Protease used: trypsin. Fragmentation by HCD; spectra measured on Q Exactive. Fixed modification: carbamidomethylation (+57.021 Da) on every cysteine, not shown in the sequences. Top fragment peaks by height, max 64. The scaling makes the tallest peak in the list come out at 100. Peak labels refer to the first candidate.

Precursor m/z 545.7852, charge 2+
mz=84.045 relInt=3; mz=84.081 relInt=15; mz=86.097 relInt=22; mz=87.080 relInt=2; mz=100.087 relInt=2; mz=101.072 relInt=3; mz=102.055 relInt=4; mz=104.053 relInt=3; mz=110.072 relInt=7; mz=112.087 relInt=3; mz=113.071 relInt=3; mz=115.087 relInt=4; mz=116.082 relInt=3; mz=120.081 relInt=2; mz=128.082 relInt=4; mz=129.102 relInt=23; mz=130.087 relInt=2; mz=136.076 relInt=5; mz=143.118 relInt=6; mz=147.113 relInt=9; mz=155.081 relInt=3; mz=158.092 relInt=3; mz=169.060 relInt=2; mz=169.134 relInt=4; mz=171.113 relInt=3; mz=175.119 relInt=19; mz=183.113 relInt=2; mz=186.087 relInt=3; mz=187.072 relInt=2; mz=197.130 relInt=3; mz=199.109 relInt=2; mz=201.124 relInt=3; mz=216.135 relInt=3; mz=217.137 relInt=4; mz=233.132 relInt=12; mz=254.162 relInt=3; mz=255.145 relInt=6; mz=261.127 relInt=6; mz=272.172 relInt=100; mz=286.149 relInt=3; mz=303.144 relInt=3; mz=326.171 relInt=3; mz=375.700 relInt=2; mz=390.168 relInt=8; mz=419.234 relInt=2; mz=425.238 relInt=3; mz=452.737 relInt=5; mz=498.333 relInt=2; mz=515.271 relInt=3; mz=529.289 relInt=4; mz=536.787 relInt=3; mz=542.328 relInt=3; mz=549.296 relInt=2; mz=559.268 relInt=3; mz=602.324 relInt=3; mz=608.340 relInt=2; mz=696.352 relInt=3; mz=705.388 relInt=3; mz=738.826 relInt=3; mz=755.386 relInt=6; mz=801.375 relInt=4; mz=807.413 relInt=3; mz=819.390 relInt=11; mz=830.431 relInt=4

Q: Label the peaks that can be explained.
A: 175.119 y1, 272.172 y2, 602.324 y5, 830.431 y7, 261.127 b2, 390.168 b3, 819.390 b7, 158.092 y1-NH3, 254.162 y2-H2O, 255.145 y2-NH3, 197.130 b2-CH4SO, 326.171 b3-CH4SO, 425.238 b4-CH4SO, 801.375 b7-H2O, 233.132 a2, 216.135 SK internal, 84.045 immonium E-H2O, 84.081 immonium K-NH3, 86.097 immonium L/I, 102.055 immonium E, 104.053 immonium M, 112.087 immonium R-NH3

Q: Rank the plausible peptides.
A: M(+15.99)IEVSKDPR
Reliability: 99%
Also possible: none found

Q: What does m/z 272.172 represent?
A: The ion y2 gives the peak at m/z 272.172; it corresponds to the last 2 residues (PR), charge 1+.

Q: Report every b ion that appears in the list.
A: b2, b3 and b7.